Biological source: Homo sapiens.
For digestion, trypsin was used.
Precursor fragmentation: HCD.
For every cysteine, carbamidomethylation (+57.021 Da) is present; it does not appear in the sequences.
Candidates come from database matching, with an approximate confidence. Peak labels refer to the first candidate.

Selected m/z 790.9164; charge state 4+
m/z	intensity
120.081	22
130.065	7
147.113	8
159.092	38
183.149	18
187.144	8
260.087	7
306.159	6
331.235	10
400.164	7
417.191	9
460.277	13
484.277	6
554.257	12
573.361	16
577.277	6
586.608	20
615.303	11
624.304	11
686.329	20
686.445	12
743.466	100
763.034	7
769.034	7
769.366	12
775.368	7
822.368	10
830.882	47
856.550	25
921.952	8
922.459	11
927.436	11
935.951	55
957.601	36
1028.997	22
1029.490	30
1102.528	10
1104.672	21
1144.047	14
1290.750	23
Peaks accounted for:
147.113 y1 +K
331.235 y3 +AL
460.277 y4 +E
573.361 y5 +L
686.445 y6 +I
743.466 y7 +G
856.550 y8 +L
957.601 y9 +T
1104.672 y10 +F
1290.750 y11 +W
260.087 b3 +DGS
624.304 b11²⁺
830.882 b15²⁺
554.257 b15³⁺
586.608 b16³⁺ +P
935.951 b17²⁺ +I
1028.997 b18²⁺ +W
686.329 b18³⁺
1102.528 b19²⁺ +F
769.034 b20³⁺ +T
822.368 b15-NH3²⁺
927.436 b17-NH3²⁺
1144.047 b20-H2O²⁺
120.081 imm F
159.092 imm W
769.366 b20³⁺ isotope
1029.490 b18²⁺ isotope
Proposed peptide: DGSLFHSTHKHNNGQPIWFTLGILEALK, probability 0.99
Molecular formula: C145H218N40O40
Species: Homo sapiens
Precursor neutral mass: 3159.636 Da